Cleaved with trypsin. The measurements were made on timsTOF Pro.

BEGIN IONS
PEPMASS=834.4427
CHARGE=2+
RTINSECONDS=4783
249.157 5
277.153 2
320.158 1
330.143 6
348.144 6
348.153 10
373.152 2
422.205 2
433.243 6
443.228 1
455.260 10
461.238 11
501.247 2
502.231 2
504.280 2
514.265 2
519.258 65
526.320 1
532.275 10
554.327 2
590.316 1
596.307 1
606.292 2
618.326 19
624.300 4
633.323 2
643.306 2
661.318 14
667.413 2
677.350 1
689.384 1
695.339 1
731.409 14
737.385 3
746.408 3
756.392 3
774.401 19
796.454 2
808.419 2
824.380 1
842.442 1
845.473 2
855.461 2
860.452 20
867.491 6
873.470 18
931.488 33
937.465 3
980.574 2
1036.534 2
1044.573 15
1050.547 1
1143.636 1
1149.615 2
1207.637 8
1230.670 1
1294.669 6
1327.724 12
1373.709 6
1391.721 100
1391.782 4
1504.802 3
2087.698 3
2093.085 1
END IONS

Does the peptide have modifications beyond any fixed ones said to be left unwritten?
The answer is yes: oxidation on M12.

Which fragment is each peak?
| m/z | ion |
|---|---|
| 422.21 | y3 |
| 519.26 | y4 |
| 618.33 | y5 |
| 731.41 | y6 |
| 860.45 | y7 |
| 931.49 | y8 |
| 1044.57 | y9 |
| 1207.64 | y10 |
| 1294.67 | y11 |
| 1391.72 | y12 |
| 1504.80 | y13 |
| 277.15 | b2 |
| 461.24 | b4 |
| 624.30 | b5 |
| 737.39 | b6 |
| 808.42 | b7 |
| 937.47 | b8 |
| 1050.55 | b9 |
| 1149.62 | b10 |
| 455.26 | y4-64 |
| 501.25 | y4-18 |
| 502.23 | y4-17 |
| 554.33 | y5-64 |
| 667.41 | y6-64 |
| 796.45 | y7-64 |
| 842.44 | y7-18 |
| 867.49 | y8-64 |
| 980.57 | y9-64 |
| 1143.64 | y10-64 |
| 1230.67 | y11-64 |
| 1327.72 | y12-64 |
| 1373.71 | y12-18 |
| 443.23 | b4-18 |
| 606.29 | b5-18 |
| 249.16 | a2 |
| 433.24 | a4 |
| 596.31 | a5 |
| 330.14 | int(PSY-18) |
| 348.15 | int(PSY) |
| 373.15 | int(PM(+15.99)Q) |
| 532.28 | int(PSYLA) |
| 661.32 | int(PSYLAE) |

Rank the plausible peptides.
YIPSYLAELVPM(+15.99)QK
P(correct): 0.99

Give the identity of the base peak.
The peak at m/z 1391.721 belongs to y12, i.e. the last 12 residues (PSYLAELVPMQK), charge 1+.

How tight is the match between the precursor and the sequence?
That is an error of +4.1 ppm, since the calculated m/z is 834.4393.

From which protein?
Vitellogenin (LOC100136426, A0A1S3P927, Salmo salar), residues 1305 to 1318; number of other genes with the same peptide: 1.

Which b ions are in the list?
b2, b4, b5, b6, b7, b8, b9 and b10.